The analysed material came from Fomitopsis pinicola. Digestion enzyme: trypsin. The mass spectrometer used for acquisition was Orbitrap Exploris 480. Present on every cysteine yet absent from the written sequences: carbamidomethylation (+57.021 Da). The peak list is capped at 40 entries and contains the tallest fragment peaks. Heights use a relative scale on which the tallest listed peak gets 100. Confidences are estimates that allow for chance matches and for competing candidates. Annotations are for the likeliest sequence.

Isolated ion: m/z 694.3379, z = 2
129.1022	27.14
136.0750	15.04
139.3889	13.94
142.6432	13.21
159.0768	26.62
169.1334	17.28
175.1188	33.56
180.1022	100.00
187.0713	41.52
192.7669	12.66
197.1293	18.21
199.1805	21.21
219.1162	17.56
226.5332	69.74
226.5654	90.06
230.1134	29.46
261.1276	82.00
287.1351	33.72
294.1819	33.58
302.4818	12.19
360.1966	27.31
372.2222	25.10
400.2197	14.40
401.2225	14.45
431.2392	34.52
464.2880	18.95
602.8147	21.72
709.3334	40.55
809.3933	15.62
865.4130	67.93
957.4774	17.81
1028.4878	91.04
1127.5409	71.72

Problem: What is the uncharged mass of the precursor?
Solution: The m/z less the proton mass (1.00728), all multiplied by 2, is 1386.661 Da.

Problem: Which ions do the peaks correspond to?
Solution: 175.1188 (y1), 431.2392 (y4), 709.3334 (y6), 865.4130 (y8), 1028.4878 (y9), 1127.5409 (y10), 261.1276 (b2), 360.1966 (b3), 197.1293 (b2-CH4SO), 136.0750 (Imm-Y)

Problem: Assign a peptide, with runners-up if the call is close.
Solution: {"LM[Oxidation]VYGVYDNAAR": "99%"}

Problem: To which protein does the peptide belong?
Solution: Enoyl reductase (ER) domain-containing protein (FOMPIDRAFT_1025056, S8DXU9, Fomitopsis schrenkii), residues 263 to 274.

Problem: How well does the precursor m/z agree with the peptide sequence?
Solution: Theoretical m/z 694.3374; mass error +0.8 ppm.